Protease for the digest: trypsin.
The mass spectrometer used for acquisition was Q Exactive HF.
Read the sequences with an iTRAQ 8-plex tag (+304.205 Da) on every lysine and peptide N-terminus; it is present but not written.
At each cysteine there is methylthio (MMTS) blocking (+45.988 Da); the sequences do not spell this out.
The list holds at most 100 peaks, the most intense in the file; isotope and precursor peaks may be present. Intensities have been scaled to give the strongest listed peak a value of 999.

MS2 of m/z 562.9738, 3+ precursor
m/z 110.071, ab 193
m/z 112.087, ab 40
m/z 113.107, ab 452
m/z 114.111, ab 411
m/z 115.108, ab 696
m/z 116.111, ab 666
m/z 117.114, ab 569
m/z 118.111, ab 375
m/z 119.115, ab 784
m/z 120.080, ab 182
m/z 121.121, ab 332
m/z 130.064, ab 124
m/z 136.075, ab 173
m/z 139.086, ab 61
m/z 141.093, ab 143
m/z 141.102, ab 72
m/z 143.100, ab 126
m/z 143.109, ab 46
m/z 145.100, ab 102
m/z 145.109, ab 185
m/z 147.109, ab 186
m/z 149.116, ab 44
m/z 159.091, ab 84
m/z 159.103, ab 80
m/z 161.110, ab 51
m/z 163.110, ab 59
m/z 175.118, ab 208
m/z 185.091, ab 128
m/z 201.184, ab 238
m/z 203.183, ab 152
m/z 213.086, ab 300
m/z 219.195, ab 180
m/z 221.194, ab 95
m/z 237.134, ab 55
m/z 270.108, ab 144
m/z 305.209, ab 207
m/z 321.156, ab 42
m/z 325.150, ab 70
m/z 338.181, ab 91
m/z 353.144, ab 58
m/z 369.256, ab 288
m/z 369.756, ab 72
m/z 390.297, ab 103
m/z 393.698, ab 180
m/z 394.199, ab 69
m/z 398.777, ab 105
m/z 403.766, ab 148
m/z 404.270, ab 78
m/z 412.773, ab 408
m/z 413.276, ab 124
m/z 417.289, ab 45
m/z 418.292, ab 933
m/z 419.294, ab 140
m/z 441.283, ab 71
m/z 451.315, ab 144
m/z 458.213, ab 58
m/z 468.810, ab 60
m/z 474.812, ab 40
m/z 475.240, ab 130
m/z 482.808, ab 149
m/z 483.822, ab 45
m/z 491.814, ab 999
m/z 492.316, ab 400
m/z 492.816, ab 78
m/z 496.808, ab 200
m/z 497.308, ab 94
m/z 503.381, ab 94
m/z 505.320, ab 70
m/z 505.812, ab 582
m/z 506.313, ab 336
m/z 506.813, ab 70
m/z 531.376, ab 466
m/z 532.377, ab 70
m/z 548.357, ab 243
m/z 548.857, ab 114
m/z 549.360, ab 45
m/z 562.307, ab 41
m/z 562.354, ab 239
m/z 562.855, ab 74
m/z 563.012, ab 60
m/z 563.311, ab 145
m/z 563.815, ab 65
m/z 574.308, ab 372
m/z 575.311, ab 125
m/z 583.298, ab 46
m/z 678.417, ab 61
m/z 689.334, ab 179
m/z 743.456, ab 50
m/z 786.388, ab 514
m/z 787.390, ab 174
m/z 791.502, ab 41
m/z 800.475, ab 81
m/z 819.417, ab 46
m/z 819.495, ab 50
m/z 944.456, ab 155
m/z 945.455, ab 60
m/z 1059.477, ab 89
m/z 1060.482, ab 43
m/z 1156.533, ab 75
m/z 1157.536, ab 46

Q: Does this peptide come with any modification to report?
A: No, none to report.

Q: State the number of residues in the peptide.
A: Peptide length = 12 residues.

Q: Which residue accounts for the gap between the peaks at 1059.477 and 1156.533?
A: The spacing of 97.056 matches proline (P), whose residue mass is 97.053.

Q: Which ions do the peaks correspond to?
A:
mz,ion
175.118,y1 +R
338.181,y2 +Y
475.240,y3 +H
574.308,y4 +V
689.334,y5 +D
786.388,y6 +P
393.698,y6²⁺
944.456,y8 +GT
1059.477,y9 +D
1156.533,y10 +P
418.292,b1 +L
531.376,b2 +L
743.456,b4 +PD
800.475,b5 +G
321.156,y2-NH3
458.213,y3-NH3
390.297,a1
503.381,a2
270.108,int(PDG)
110.071,imm(H)
112.087,imm(R-NH3)
136.075,imm(Y)
113.107,tag reporter
114.111,tag reporter
115.108,tag reporter
116.111,tag reporter
117.114,tag reporter
118.111,tag reporter
119.115,tag reporter
121.121,tag reporter
394.199,y6²⁺ iso1
419.294,b1 iso1
532.377,b2 iso1
575.311,y4 iso1
787.390,y6 iso1
945.455,y8 iso1
1060.482,y9 iso1
1157.536,y10 iso1

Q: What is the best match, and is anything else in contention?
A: LLPDGTPDVHYR (confident, 99%)